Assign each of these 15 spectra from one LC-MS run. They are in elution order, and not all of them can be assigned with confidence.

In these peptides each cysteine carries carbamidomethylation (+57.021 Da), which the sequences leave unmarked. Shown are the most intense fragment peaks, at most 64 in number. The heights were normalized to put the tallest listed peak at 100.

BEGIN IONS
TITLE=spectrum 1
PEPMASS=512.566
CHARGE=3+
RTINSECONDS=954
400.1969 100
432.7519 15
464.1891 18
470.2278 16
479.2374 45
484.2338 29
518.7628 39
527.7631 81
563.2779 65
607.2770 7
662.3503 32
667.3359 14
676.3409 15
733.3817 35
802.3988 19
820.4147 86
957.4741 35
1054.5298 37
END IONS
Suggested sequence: S(ph)NSLPHSAVSNAGSK
P(correct): 75%
Other contenders: SNS(ph)LPHSAVSNAGSK, 10%
The peaks do not settle the modification site.
What each peak is for the first candidate: 563.2779 y6 | 662.3503 y7 | 733.3817 y8 | 820.4147 y9 | 957.4741 y10 | 479.2374 y10++ | 1054.5298 y11 | 527.7631 y11++ | 802.3988 y9-H2O | 470.2278 y10-H2O++ | 518.7628 y11-H2O++ | 676.3409 y14-NH3++

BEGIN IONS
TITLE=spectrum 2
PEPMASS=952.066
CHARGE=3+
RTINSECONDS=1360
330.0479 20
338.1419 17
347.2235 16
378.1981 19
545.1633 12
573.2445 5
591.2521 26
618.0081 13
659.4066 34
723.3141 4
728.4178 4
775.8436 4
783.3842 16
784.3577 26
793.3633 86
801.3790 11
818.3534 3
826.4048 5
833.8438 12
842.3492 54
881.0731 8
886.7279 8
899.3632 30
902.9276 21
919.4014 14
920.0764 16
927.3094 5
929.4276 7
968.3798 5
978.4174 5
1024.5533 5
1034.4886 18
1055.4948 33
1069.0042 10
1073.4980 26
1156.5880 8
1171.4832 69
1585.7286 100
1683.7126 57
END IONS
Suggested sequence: HEAPSS(ph)PISGQPCGDDQNAS(ph)PSKLSK
P(correct): 70%
Other contenders: HEAPS(ph)SPISGQPCGDDQNAS(ph)PSKLSK, 15%
The peaks do not settle the modification site.
What each peak is for the first candidate: 347.2235 y3 | 659.4066 y6 | 826.4048 y7 | 1683.7126 y15 | 842.3492 y15++ | 978.4174 y18++ | 338.1419 b3 | 899.3632 b8 | 1171.4832 b11 | 728.4178 y7-H3PO4 | 1156.5880 y11-H3PO4 | 1585.7286 y15-H3PO4 | 793.3633 y15-H3PO4++ | 833.8438 y15-NH3++ | 929.4276 y18-H3PO4++ | 1034.4886 y20-H3PO4++ | 591.2521 b6-H3PO4 | 801.3790 b8-H3PO4 | 968.3798 b9-H2O | 1073.4980 b11-H3PO4 | 919.4014 prec-H3PO4+++ | 545.1633 int. PCGDD

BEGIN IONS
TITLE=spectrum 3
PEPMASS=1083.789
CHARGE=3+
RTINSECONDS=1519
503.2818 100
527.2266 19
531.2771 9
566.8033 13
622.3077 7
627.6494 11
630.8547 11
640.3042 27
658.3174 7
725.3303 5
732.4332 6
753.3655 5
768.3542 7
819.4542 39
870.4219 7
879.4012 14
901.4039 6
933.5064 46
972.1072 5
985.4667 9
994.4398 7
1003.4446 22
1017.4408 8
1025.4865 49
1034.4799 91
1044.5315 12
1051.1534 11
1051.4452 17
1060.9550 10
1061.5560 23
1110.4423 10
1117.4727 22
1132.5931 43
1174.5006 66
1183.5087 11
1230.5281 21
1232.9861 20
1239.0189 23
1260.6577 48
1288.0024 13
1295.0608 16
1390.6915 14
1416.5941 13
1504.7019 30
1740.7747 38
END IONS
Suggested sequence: GTGSGGQLQDLDCSS(ph)SDDEGAAQNSTKPSATK
P(correct): 30%
Other contenders: GTGSGGQLQDLDCS(ph)SSDDEGAAQNSTKPSATK, 30%; GTGSGGQLQDLDCSSS(ph)DDEGAAQNSTKPSATK, 25%
The peaks do not settle the modification site.
What each peak is for the first candidate: 503.2818 y5 | 732.4332 y7 | 819.4542 y8 | 933.5064 y9 | 1061.5560 y10 | 531.2771 y10++ | 1132.5931 y11 | 566.8033 y11++ | 1260.6577 y13 | 1504.7019 y15 | 658.3174 b8 | 901.4039 b10 | 1044.5315 y10-NH3 | 622.3077 y13-NH3++ | 1183.5087 y23-H3PO4++ | 1288.0024 y24-NH3++ | 527.2266 b7-H2O | 640.3042 b8-H2O | 768.3542 b9-H2O

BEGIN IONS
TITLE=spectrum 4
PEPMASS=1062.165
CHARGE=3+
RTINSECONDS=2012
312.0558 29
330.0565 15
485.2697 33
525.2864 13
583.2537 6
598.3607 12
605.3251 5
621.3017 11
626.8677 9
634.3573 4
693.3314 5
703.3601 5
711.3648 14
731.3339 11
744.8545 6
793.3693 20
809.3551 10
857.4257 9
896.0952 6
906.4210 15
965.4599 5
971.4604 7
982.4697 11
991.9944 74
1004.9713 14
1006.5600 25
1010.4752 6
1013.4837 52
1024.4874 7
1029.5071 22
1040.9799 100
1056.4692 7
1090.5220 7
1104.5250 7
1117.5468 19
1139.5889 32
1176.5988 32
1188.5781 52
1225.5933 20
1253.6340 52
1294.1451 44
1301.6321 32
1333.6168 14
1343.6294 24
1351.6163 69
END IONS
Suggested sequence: S(ph)SVKTPEPVVPTAPEPHPTTSTDQPVT(ph)PK
P(correct): 30%
Other contenders: SSVKT(ph)PEPVVPTAPEPHPTTSTDQPVT(ph)PK, 25%; SS(ph)VKTPEPVVPTAPEPHPTTSTDQPVT(ph)PK, 20%; other, 25%
The peaks do not settle the modification site.
What each peak is for the first candidate: 621.3017 y5 | 1351.6163 y12 | 744.8545 y13++ | 793.3693 y14++ | 906.4210 y16++ | 1040.9799 y19++ | 1090.5220 y20++ | 1188.5781 y22++ | 1301.6321 y24++ | 583.2537 b5 | 809.3551 b7 | 1104.5250 b10 | 1253.6340 y12-H3PO4 | 1333.6168 y12-H2O | 857.4257 y16-H3PO4++ | 991.9944 y19-H3PO4++ | 1139.5889 y22-H3PO4++ | 1343.6294 y25-NH3++ | 485.2697 b5-H3PO4 | 711.3648 b7-H3PO4 | 1006.5600 b10-H3PO4 | 1029.5071 prec-H3PO4+++

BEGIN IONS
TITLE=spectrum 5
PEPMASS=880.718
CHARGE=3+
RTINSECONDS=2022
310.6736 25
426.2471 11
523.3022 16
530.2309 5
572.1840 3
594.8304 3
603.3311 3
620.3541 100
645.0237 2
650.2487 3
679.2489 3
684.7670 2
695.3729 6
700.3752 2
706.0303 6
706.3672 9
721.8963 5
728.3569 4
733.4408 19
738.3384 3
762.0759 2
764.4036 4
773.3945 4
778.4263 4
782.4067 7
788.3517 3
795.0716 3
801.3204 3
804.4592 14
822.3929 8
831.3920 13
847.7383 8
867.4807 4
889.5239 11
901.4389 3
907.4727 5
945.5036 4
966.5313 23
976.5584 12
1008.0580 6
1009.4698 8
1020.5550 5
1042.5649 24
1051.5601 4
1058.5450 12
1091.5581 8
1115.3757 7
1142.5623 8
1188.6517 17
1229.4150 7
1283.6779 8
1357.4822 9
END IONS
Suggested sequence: HAASYS(ph)SDSENQGSYSGVIPPPPGR
P(correct): 30%
Other contenders: HAASYSS(ph)DSENQGSYSGVIPPPPGR, 30%; HAASYSSDS(ph)ENQGSYSGVIPPPPGR, 10%; HAAS(ph)YSSDSENQGSYSGVIPPPPGR, 10%; other, 20%
The peaks do not settle the modification site.
What each peak is for the first candidate: 426.2471 y4 | 523.3022 y5 | 620.3541 y6 | 310.6736 y6++ | 733.4408 y7 | 889.5239 y9 | 976.5584 y10 | 1283.6779 y13 | 706.3672 y14++ | 530.2309 b5 | 1115.3757 b10 | 1229.4150 b11 | 1357.4822 b12 | 679.2489 b12++ | 603.3311 y6-NH3 | 801.3204 b8-H3PO4

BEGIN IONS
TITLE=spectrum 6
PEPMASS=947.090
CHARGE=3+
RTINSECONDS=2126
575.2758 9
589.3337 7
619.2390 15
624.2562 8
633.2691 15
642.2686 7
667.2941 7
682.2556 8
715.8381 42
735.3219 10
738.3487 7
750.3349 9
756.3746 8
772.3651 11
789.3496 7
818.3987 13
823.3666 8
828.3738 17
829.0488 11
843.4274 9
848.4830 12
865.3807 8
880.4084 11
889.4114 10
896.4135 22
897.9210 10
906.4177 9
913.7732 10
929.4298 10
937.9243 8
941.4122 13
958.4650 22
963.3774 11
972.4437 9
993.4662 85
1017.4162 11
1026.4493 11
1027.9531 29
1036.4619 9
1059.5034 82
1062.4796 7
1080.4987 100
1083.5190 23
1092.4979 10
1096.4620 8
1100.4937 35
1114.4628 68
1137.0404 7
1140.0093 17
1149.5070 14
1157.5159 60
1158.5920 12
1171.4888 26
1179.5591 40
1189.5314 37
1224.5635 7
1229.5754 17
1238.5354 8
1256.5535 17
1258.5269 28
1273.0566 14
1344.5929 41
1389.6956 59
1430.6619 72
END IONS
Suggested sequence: S(ph)HSTGGLQDTGNQSPLVSPSAMSSSAAGK
P(correct): 55%
Other contenders: SHS(ph)TGGLQDTGNQSPLVSPSAMSSSAAGK, 15%; SHST(ph)GGLQDTGNQSPLVSPSAMSSSAAGK, 10%; SHSTGGLQDTGNQS(ph)PLVSPSAMSSSAAGK, 5%; other, 15%
The peaks do not settle the modification site.
What each peak is for the first candidate: 738.3487 y8 | 896.4135 y10 | 993.4662 y11 | 1080.4987 y12 | 1179.5591 y13 | 1389.6956 y15 | 1224.5635 y26++ | 682.2556 b13++ | 972.4437 b19++ | 1062.4796 y12-H2O | 1137.0404 y24-NH3++ | 865.3807 b9-H3PO4 | 633.2691 b13-H3PO4++ | 1238.5354 b25-H2O++ | 941.4122 prec-NH3+++

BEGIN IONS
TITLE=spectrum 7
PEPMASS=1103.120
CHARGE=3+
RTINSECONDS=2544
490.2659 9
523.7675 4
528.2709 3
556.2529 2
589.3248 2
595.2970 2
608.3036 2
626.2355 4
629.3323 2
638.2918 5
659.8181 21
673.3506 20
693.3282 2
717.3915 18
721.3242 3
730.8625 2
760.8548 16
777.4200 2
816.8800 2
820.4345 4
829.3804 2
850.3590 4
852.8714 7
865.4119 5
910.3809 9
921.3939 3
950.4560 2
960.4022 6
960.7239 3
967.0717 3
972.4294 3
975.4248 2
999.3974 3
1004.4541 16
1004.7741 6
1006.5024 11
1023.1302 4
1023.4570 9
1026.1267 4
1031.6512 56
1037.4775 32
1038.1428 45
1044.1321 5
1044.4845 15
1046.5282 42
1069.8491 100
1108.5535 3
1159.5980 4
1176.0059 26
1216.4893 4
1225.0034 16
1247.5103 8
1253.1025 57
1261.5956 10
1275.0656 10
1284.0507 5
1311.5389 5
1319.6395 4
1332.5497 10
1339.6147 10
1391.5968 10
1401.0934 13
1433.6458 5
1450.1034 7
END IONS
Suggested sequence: TPLSFTNPLHS(ph)DDS(ph)DSDERNSDGAVTQNK
P(correct): 40%
Other contenders: T(ph)PLSFTNPLHSDDS(ph)DSDERNSDGAVTQNK, 20%; TPLSFT(ph)NPLHSDDS(ph)DSDERNSDGAVTQNK, 10%; TPLSFTNPLHS(ph)DDSDS(ph)DERNSDGAVTQNK, 5%; other, 25%
The peaks do not settle the modification site.
What each peak is for the first candidate: 490.2659 y4 | 589.3248 y5 | 717.3915 y7 | 595.2970 y11++ | 659.8181 y12++ | 1433.6458 y13 | 760.8548 y14++ | 638.2918 b11++ | 852.8714 y16-H3PO4++ | 910.3809 y17-H3PO4++ | 1225.0034 y22-H3PO4++ | 1332.5497 y24-H3PO4++ | 629.3323 b6-H2O

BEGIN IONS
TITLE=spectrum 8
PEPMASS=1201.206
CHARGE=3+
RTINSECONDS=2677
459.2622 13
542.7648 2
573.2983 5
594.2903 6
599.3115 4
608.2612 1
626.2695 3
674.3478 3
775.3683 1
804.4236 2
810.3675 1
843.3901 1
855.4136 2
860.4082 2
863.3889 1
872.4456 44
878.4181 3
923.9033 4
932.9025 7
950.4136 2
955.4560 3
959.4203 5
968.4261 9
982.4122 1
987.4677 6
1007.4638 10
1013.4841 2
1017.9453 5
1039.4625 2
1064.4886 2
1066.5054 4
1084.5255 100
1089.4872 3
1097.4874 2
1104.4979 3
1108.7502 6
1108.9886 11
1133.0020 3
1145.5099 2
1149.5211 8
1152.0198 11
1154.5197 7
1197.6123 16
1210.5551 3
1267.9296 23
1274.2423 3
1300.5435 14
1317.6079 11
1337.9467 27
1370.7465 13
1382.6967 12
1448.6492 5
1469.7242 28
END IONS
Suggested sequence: YTLENKEEGS(ph)LSDTEADAVSGQLPDPTTNPSAGK
P(correct): 50%
Other contenders: YTLENKEEGSLS(ph)DTEADAVSGQLPDPTTNPSAGK, 35%; YTLENKEEGSLSDT(ph)EADAVSGQLPDPTTNPSAGK, 5%
The peaks do not settle the modification site.
What each peak is for the first candidate: 459.2622 y5 | 573.2983 y6 | 674.3478 y7 | 872.4456 y9 | 987.4677 y10 | 1084.5255 y11 | 542.7648 y11++ | 1197.6123 y12 | 599.3115 y12++ | 1382.6967 y14 | 1469.7242 y15 | 878.4181 b7 | 1007.4638 b8 | 1064.4886 b9 | 855.4136 y9-NH3 | 1066.5054 y11-H2O | 860.4082 b7-H2O | 1448.6492 b13-H3PO4 | 775.3683 b14-H3PO4++ | 932.9025 b17-H3PO4++ | 968.4261 b18-H3PO4++ | 1017.9453 b19-H3PO4++ | 1210.5551 b23-H3PO4++

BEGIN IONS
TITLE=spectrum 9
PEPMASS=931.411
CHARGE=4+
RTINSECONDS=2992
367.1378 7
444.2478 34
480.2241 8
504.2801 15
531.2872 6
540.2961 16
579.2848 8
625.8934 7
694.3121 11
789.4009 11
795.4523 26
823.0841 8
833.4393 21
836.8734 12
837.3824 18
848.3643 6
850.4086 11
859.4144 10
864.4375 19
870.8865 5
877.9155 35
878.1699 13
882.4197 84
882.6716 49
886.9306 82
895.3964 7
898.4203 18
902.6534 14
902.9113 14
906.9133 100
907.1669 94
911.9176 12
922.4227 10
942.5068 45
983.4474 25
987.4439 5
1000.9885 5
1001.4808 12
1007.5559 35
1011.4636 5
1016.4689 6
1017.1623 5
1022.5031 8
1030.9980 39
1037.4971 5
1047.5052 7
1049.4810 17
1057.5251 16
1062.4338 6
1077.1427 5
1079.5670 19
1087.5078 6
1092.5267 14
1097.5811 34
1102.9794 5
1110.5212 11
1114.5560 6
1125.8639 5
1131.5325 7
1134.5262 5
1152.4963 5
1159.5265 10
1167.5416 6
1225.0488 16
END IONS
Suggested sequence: HNDIVDS(ph)DSDAEDRGTLS(ph)AELTAAHFGGGGGLLHK
P(correct): 15%
Other contenders: HNDIVDS(ph)DS(ph)DAEDRGTLSAELTAAHFGGGGGLLHK, 10%; HNDIVDS(ph)DSDAEDRGTLSAELT(ph)AAHFGGGGGLLHK, 10%; HNDIVDS(ph)DSDAEDRGT(ph)LSAELTAAHFGGGGGLLHK, 10%; other, 55%
The peaks do not settle the modification site.
What each peak is for the first candidate: 795.4523 y9 | 942.5068 y10 | 1079.5670 y11 | 540.2961 y11++ | 1037.4971 y21++ | 367.1378 b3 | 480.2241 b4 | 579.2848 b5 | 694.3121 b6 | 906.9133 prec-H3PO4++++ | 907.1669 prec-H3PO4++++ 13C

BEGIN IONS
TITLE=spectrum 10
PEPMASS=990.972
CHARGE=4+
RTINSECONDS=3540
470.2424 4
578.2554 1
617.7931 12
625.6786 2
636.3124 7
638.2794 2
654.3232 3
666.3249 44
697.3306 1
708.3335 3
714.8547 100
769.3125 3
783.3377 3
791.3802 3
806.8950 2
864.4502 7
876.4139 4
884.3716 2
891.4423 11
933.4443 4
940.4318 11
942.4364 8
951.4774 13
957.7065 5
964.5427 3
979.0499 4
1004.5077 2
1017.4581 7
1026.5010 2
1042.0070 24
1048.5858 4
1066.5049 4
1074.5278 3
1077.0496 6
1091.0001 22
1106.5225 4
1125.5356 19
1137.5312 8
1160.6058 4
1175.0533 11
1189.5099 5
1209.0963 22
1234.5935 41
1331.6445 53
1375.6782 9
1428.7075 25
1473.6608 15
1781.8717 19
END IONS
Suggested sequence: SLS(ph)PILPGRHS(ph)PAPPPDPGFPAPSPPPADSPSEGFSLK
P(correct): 80%
Other contenders: S(ph)LSPILPGRHS(ph)PAPPPDPGFPAPSPPPADSPSEGFSLK, 10%
The peaks do not settle the modification site.
What each peak is for the first candidate: 864.4502 y8 | 951.4774 y9 | 1066.5049 y10 | 1137.5312 y11 | 1234.5935 y12 | 617.7931 y12++ | 1331.6445 y13 | 666.3249 y13++ | 1428.7075 y14 | 714.8547 y14++ | 806.8950 y16++ | 578.2554 b5 | 1473.6608 b13 | 940.4318 b17++ | 1017.4581 b19++ | 1091.0001 b20++ | 1175.0533 b22++ | 1375.6782 b13-H3PO4 | 1781.8717 b17-H3PO4 | 891.4423 b17-H3PO4++ | 1042.0070 b20-H3PO4++ | 470.2424 int. PGFPA

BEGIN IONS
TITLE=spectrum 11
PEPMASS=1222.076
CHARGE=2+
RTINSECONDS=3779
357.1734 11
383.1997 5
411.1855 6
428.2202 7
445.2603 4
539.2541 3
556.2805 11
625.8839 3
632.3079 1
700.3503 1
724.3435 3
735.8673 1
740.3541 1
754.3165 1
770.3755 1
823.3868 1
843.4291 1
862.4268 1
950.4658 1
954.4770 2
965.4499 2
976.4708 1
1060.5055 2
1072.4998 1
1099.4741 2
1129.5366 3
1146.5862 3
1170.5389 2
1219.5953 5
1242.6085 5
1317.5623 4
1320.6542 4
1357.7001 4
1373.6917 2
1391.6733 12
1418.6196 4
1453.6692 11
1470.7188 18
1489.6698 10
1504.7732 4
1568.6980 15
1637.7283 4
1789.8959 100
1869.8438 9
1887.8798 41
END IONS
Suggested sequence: LNEAQPSTIATSMRDSLIDSLT(ph)
P(correct): 70%
Other contenders: LNEAQPSTIATSMRDS(ph)LIDSLT, 5%; LNEAQPSTIATSMRDSLIDS(ph)LT, 5%; other, 20%
The peaks do not settle the modification site.
What each peak is for the first candidate: 1317.5623 y11 | 1418.6196 y12 | 1489.6698 y13 | 1887.8798 y17 | 357.1734 b3 | 428.2202 b4 | 556.2805 b5 | 740.3541 b7 | 954.4770 b9 | 1219.5953 y11-H3PO4 | 1320.6542 y12-H3PO4 | 1391.6733 y13-H3PO4 | 1504.7732 y14-H3PO4 | 1789.8959 y17-H3PO4 | 1869.8438 y17-H2O | 411.1855 b4-NH3 | 539.2541 b5-NH3 | 823.3868 b8-H2O

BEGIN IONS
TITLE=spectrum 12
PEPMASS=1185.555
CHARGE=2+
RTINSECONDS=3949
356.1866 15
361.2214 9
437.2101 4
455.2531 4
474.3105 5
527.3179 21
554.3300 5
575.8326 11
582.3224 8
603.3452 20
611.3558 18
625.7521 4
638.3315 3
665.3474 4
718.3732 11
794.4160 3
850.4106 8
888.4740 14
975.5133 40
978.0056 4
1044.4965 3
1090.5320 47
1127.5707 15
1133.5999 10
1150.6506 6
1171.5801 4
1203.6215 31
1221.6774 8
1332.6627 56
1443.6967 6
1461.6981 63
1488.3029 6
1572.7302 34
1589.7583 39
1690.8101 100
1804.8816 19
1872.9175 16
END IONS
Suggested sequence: SVNVS(ph)LTQEELDSGLDELSVR
P(correct): 90%
Other contenders: S(ph)VNVSLTQEELDSGLDELSVR, 10%
The peaks do not settle the modification site.
Mods: phosphorylation on S5
Monoisotopic mass: 2369.0999 Da
What each peak is for the first candidate: 361.2214 y3 | 474.3105 y4 | 603.3452 y5 | 718.3732 y6 | 888.4740 y8 | 975.5133 y9 | 1090.5320 y10 | 1203.6215 y11 | 1332.6627 y12 | 1461.6981 y13 | 1589.7583 y14 | 1690.8101 y15 | 1443.6967 y13-H2O | 1572.7302 y14-NH3 | 1872.9175 y17-H3PO4 | 582.3224 b6-H3PO4

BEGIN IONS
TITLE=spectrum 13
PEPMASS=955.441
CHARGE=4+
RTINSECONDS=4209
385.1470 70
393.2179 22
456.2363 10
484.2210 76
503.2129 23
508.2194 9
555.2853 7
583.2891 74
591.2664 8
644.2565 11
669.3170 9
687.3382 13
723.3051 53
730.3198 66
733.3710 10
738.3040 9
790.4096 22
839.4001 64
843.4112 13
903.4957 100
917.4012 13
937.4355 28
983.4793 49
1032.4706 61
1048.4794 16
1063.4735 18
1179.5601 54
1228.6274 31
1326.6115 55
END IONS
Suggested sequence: QIS(ph)ISEPQAFLFGQEPSSDPDGAPRT(ph)PPGVTFSAK
P(correct): 25%
Other contenders: QISIS(ph)EPQAFLFGQEPSSDPDGAPRT(ph)PPGVTFSAK, 25%; other, 50%
The peaks do not settle the modification site.
What each peak is for the first candidate: 903.4957 y9 | 839.4001 y16++ | 1032.4706 y20++ | 738.3040 b6 | 790.4096 y16-H3PO4++ | 983.4793 y20-H3PO4++

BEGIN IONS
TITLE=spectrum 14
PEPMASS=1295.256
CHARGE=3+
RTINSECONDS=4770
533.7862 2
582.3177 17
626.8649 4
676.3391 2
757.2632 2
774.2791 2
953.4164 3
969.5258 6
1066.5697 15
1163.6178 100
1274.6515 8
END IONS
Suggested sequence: SVNEDDNPPS(ph)PIGGDMMDSLISQLQPPPQQQPFPK
P(correct): 35%
Other contenders: SVNEDDNPPSPIGGDMMDSLIS(ph)QLQPPPQQQPFPK, 15%; SVNEDDNPPSPIGGDMMDS(ph)LISQLQPPPQQQPFPK, 10%; other, 40%
The peaks do not settle the modification site.
What each peak is for the first candidate: 969.5258 y8 | 1066.5697 y9 | 533.7862 y9++ | 1163.6178 y10 | 582.3177 y10++ | 774.2791 b7 | 1274.6515 y11-NH3 | 757.2632 b7-NH3 | 676.3391 int. PPPQQQ

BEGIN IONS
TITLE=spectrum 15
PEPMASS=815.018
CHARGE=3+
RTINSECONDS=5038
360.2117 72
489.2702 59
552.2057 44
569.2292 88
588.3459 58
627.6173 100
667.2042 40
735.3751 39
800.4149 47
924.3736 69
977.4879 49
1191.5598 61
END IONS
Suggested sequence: QQDS(ph)QPEEVMDVLEM(ox)VENVK
P(correct): 90%
Mods: phosphorylation on S4 and oxidation on M15
Monoisotopic mass: 2442.0332 Da
What each peak is: 489.2702 y4 | 588.3459 y5 | 735.3751 y6 | 977.4879 y8 | 667.2042 b5 | 800.4149 y7-CH4SO | 569.2292 b5-H3PO4 | 924.3736 b8-H3PO4

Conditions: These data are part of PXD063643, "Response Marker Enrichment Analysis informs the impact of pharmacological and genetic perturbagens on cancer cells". The sample was sourced from Homo sapiens. Conditions of this sample: strain: P31/FUJ; material: acute myeloid leukaemia cell line cells; health: acute myeloid leukaemia; extract: phosphopeptide enrichment (TiO2). The proteins were cleaved with trypsin. Spectrometer: Q Exactive.